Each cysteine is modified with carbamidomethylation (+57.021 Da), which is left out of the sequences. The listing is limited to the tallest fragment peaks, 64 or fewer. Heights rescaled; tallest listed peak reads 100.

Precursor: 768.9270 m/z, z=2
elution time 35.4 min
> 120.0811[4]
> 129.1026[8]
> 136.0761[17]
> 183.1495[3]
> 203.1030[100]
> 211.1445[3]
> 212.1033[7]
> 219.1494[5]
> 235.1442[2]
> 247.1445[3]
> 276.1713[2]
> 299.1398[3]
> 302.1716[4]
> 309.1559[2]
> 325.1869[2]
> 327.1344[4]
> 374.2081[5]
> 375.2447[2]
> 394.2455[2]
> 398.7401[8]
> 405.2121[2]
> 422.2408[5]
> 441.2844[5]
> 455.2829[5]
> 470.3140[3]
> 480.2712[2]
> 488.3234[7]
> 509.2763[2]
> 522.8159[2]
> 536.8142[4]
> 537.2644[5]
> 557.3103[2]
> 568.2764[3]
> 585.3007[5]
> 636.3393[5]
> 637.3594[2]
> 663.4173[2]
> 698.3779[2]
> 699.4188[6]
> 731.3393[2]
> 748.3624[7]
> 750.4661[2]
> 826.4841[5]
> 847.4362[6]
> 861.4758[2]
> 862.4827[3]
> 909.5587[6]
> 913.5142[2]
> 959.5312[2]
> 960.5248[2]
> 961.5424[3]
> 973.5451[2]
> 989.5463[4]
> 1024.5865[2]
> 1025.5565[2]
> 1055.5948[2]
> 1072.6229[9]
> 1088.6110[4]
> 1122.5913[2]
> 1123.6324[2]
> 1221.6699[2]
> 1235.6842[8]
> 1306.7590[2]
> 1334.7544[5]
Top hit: VFKLPNPLYYVPS [99%]
PTMs: none
Matched intensity: 72%
Backbone bonds with an ion: 8 of 12
Measured neutral mass: 1535.839 Da
Stretches of unproven order: V1-F2, K3-L4, P5-N6, P12-S13
Ion assignments:
203.1030 y2
302.1716 y3
247.1445 b2
488.3234 b4
699.4188 b6
398.7401 b7^2
909.5587 b8
455.2829 b8^2
1072.6229 b9
536.8142 b9^2
1235.6842 b10
1334.7544 b11
470.3140 b4-18
1055.5948 b9-17
219.1494 a2
1306.7590 a11
183.1495 internal LP-28
211.1445 internal LP
212.1033 internal PN
276.1713 internal FK
299.1398 internal YY-28
309.1559 internal PNP
325.1869 internal LPN
327.1344 internal YY
374.2081 internal PLY
422.2408 internal LPNP
585.3007 internal PNPLY
636.3393 internal PLYYV
120.0811 F immonium
136.0761 Y immonium

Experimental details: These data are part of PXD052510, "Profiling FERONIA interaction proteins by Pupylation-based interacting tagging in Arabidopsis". The sample was taken from Arabidopsis thaliana. Recorded for this sample: strain: Col-0; extract: anti-FLAG immunoprecipitation of pupylated proteins. Digestion enzyme: trypsin. Acquisition: HCD on Orbitrap Fusion Lumos.